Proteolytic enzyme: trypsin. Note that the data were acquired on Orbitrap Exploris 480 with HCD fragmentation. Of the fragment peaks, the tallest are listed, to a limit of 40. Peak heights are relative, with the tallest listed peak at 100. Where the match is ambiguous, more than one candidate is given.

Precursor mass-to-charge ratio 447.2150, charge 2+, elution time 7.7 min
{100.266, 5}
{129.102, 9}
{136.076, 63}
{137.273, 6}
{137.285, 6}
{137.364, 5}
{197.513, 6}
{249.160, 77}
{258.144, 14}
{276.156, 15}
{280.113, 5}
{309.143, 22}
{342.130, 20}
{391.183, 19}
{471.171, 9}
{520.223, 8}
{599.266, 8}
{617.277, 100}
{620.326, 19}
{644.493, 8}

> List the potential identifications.
* YLPEDEK - high

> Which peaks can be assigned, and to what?
617.28 y5+, 249.16 a2+, 136.08 Y immonium, 309.14 y5++, 342.13 int. PED, 391.18 y3+, 276.16 y2+, 258.14 y2-H2O+, 129.10 y1-H2O+, 471.17 int. PEDE, 520.22 y4+, 599.27 y5-H2O+